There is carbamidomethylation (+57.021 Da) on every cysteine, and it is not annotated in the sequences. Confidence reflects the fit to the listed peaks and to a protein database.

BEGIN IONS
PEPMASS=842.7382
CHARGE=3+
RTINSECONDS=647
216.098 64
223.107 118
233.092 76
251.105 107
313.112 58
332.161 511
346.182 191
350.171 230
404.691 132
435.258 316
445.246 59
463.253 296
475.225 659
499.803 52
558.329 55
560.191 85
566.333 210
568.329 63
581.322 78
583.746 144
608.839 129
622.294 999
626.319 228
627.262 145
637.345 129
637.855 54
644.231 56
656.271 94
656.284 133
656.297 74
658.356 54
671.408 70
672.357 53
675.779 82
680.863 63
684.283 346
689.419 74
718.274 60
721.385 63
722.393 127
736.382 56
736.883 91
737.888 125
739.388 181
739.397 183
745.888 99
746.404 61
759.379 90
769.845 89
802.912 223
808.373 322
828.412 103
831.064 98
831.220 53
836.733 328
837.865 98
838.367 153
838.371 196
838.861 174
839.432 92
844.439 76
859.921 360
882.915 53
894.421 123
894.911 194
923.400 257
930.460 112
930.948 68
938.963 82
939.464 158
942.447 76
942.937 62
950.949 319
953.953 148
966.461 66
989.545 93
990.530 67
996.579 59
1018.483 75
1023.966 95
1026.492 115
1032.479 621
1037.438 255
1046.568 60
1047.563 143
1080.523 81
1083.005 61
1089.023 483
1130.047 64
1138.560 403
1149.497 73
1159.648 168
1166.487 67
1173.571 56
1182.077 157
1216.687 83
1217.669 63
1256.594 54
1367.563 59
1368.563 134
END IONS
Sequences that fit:
- YSVLYLLHGIGGSENDWFEGGGR (prob. 99%)
PTMs: none
Theoretical neutral mass: 2525.1975 Da
Precursor error: -1.9 ppm
Explained intensity: 69%
Cleavages seen: 19 of 22
From protein: Endo-1,4-beta-xylanase Z (xynZ, P10478)
Location: 81-103
Interpreted peaks:
  346.182 y4
  475.225 y5
  622.294 y6
  808.373 y7
  404.691 y7++
  923.400 y8
  1037.438 y9
  1166.487 y10
  583.746 y10++
  627.262 y11++
  1367.563 y13
  684.283 y13++
  837.865 y16++
  950.949 y18++
  1032.479 y19++
  1089.023 y20++
  1138.560 y21++
  759.379 y21+++
  1182.077 y22++
  251.105 b2
  350.171 b3
  463.253 b4
  626.319 b5
  739.397 b6
  989.545 b8
  1046.568 b9
  1159.648 b10
  608.839 b11++
  637.345 b12++
  680.863 b13++
  859.921 b16++
  1026.492 b18++
  675.779 y13-NH3++
  942.447 y18-NH3++
  1023.966 y19-NH3++
  1130.047 y21-NH3++
  1173.571 y22-NH3++
  233.092 b2-H2O
  332.161 b3-H2O
  445.246 b4-H2O
  721.385 b6-H2O
  736.382 b14-H2O++
  223.107 a2
  435.258 a4
  836.733 p-H2O+++
  736.883 b14-H2O++ 13C
  838.367 y16++ 13C
  838.371 y16++ 13C
  838.861 y16++ 13C2

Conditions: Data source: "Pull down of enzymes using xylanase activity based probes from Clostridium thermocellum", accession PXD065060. Material from Acetivibrio thermocellus DSM 2360 was analysed. Sample conditions: strain: DSM 2360; material: secretome; medium: MTC medium with cellobiose. Proteolysis was carried out with trypsin. The instrument in this experiment was timsTOF HT.